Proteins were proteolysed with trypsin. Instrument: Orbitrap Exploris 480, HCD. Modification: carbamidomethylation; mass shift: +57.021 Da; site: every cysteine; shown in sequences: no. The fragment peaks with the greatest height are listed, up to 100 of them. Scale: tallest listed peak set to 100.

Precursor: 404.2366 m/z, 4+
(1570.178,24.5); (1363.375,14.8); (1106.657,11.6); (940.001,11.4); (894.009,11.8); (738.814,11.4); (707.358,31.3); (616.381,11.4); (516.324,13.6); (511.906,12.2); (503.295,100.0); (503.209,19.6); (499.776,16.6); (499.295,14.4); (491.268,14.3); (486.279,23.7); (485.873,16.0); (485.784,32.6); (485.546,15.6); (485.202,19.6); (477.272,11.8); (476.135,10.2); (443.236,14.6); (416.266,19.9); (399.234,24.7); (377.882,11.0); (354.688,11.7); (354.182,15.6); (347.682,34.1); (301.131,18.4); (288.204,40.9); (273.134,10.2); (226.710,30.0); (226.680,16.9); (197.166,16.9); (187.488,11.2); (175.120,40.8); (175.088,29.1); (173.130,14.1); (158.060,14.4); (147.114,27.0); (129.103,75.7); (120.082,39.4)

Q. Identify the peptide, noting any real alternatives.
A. KLAGEKEELLSQIR (confident)

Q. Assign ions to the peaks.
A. y4 (503.295); y2 (288.204); y1 (175.120); y3-NH3 (399.234); y3 (416.266); b9 2+ (499.776); b8 2+ (443.236); b5 (499.295); b9-NH3 2+ (491.268); y5 (616.381)

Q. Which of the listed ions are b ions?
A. b5, b8 and b9.

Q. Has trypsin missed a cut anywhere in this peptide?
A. 2, on the C-terminal side of K1 and K6.

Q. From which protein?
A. Leucine-rich repeat flightless-interacting protein 2 (LRRFIP2, Q9Y608), residues 572 to 585.

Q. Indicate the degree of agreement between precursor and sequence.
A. m/z calculated: 404.2360. Resulting error: +1.5 ppm.